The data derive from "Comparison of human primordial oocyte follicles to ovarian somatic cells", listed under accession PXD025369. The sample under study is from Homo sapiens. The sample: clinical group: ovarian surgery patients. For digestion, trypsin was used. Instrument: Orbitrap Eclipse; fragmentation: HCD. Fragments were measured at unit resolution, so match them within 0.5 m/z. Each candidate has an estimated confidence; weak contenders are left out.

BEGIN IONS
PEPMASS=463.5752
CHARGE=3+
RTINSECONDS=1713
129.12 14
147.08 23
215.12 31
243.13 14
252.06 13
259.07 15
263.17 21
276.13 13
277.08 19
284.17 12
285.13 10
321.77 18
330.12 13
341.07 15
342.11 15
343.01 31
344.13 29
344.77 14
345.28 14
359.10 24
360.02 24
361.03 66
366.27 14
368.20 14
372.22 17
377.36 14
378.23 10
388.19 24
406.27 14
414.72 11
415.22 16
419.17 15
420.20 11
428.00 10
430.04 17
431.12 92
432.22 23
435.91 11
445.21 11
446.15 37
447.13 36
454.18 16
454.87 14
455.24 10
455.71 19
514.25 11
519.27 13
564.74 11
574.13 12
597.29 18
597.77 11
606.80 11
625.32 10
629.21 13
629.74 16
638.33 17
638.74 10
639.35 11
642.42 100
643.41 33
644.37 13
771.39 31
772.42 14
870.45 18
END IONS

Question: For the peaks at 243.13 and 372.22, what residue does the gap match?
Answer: The gap comes to 129.09. The residue that fits is glutamate (E), residue mass 129.04.

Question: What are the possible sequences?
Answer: IEEM(ox)VEPLREK, 99%

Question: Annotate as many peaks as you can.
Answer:
y5 642.42
y5 iso1 643.41
y6 771.39
a2 215.12
y3 432.22
y1 147.08
y5 2+ 321.77
y7 870.45
b3 372.22
y10 2+ 638.33
y3-NH3 415.22
y2-NH3 259.07
b2 243.13
y6 iso1 772.42
b4 519.27
y2 276.13
y7 2+ 435.91

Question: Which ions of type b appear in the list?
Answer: b2, b3 and b4.